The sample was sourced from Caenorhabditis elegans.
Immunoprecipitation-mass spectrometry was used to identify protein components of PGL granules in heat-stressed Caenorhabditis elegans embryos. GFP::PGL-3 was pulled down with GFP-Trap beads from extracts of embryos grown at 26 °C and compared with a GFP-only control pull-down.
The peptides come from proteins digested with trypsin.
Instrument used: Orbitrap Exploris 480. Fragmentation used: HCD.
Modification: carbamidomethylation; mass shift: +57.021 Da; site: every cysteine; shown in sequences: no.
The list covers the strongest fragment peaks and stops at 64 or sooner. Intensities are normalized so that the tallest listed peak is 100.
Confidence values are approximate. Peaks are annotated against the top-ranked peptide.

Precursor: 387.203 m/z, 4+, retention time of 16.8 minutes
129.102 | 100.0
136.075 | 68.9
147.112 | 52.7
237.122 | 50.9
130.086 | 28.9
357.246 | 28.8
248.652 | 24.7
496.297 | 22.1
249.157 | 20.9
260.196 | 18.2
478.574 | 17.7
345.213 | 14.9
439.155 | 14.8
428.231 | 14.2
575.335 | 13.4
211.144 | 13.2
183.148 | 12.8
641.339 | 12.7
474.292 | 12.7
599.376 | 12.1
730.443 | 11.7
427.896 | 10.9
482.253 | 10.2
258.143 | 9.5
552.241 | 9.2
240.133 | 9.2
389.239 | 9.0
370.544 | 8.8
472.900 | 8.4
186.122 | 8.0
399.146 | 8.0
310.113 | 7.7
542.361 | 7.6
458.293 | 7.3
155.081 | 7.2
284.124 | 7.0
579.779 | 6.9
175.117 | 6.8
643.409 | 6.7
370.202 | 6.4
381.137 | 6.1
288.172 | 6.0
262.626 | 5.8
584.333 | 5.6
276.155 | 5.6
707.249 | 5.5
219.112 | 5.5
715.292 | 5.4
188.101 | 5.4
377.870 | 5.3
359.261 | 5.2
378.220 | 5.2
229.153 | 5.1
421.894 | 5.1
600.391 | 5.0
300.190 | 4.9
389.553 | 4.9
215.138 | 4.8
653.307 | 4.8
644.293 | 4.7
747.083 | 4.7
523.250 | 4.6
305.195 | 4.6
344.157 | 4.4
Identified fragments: 147.112 [y1 +K] | 260.196 [y2 +L] | 357.246 [y3 +P] | 542.361 [y5 +GK] | 643.409 [y6 +T] | 215.138 [y6+++] | 730.443 [y7 +S] | 370.544 [y10+++ +HEI] | 389.553 [y11+++ +G] | 641.339 [y12++ +D] | 427.896 [y12+++] | 482.253 [y13+++ +Y] | 129.102 [y1-H2O] | 130.086 [y1-NH3] | 237.122 [a2] | 310.113 [internal DGH] | 439.155 [internal DGHE] | 136.075 [immonium Y] | 428.231 [y12+++ isotope]
Peptide matches: {"TYDGHEISTGKPLK": "almost certain"}
Formula: C68H108N18O23
Intensity explained: 55%
Bonds covered: 10 of 13
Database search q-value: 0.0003
From protein: RRM domain-containing protein (hrpr-1, Q9NLD1)
Neutral mass: 1544.783 Da
Residues the ladder does not order: H5-I7, G10-K11